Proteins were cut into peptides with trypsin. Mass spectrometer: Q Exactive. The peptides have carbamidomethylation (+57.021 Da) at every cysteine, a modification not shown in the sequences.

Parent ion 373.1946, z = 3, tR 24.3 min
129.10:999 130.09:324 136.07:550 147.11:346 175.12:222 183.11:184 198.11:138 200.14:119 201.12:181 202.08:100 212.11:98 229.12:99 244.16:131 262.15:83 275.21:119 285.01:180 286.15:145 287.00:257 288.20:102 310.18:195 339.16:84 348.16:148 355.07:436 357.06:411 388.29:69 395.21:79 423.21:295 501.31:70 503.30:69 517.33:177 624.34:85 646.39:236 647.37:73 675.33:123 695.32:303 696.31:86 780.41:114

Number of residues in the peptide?
Peptide length = 9 residues.

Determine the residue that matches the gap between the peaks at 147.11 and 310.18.
Subtraction gives 163.07, which matches the residue mass of tyrosine (Y) (163.06).

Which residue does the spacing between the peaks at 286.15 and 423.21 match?
The match is histidine (H): gap 137.06, residue mass 137.06.

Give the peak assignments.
[(147.11, "y1 +K"), (310.18, "y2 +Y"), (624.34, "y5 +SNI"), (286.15, "b2 +RE"), (423.21, "b3 +H"), (212.11, "b3^2"), (695.32, "b6 +ASN"), (348.16, "b6^2"), (129.10, "y1-18"), (130.09, "y1-17"), (339.16, "b6-18^2"), (395.21, "a3"), (136.07, "immonium Y")]

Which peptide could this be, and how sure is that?
REHASNIYK
Match confidence: 99%

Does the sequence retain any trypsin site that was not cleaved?
1 skipped, after R1.

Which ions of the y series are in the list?
y1, y2 and y5.